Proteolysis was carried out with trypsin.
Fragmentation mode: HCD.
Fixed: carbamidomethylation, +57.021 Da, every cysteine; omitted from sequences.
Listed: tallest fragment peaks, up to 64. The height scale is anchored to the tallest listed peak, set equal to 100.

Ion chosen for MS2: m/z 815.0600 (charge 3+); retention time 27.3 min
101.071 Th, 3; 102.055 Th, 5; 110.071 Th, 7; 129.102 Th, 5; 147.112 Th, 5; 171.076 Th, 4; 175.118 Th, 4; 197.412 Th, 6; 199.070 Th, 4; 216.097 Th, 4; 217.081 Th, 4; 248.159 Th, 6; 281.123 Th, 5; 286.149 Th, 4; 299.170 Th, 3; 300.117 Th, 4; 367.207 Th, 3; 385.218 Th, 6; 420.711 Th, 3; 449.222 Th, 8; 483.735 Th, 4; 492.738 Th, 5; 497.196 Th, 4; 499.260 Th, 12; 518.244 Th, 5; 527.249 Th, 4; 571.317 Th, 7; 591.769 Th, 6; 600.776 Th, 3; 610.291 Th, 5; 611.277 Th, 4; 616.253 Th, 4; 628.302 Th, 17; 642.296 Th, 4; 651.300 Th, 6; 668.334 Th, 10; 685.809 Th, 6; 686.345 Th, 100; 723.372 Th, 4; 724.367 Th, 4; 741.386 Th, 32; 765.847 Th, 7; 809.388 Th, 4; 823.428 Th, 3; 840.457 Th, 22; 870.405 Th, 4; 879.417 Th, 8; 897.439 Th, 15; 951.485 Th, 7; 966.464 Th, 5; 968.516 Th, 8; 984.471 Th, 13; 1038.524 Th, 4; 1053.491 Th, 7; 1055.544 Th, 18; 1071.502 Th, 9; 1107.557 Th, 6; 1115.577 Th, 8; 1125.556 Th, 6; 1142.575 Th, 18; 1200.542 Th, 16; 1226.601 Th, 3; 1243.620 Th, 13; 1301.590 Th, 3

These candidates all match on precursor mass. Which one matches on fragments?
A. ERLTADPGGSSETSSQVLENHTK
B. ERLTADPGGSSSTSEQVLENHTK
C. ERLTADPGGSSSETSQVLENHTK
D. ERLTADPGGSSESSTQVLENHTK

ERLTADPGGSSETSSQVLENHTK, candidate A.

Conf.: 0.95
What each peak is:
y1 +K: 147.112
y2 +T: 248.159
y3 +H: 385.218
y4 +N: 499.260
y5 +E: 628.302
y6 +L: 741.386
y7 +V: 840.457
y8 +Q: 968.516
y9 +S: 1055.544
y10 +S: 1142.575
y11 +T: 1243.620
y17++: 879.417
b2 +ER: 286.149
b5 +LTA: 571.317
b6 +D: 686.345
b8++ +PG: 420.711
b9 +G: 897.439
b9++: 449.222
b10 +S: 984.471
b10++: 492.738
b11 +S: 1071.502
b12 +E: 1200.542
b12++: 600.776
b13 +T: 1301.590
b13++: 651.300
y1-H2O: 129.102
y3-H2O: 367.207
y5-H2O: 610.291
y5-NH3: 611.277
y6-H2O: 723.372
y7-NH3: 823.428
y8-NH3: 951.485
y9-NH3: 1038.524
y10-NH3: 1125.556
y11-NH3: 1226.601
y17-H2O++: 870.405
b6-H2O: 668.334
b10-H2O: 966.464
b10-H2O++: 483.735
b11-H2O: 1053.491
b11-H2O++: 527.249
b12-H2O++: 591.769
b13-H2O++: 642.296
b14-H2O++: 685.809
a1: 102.055
p-NH3+++: 809.388
internal SE-H2O: 199.070
internal SQ: 216.097
internal SE: 217.081
Imm-Q: 101.071
Imm-H: 110.071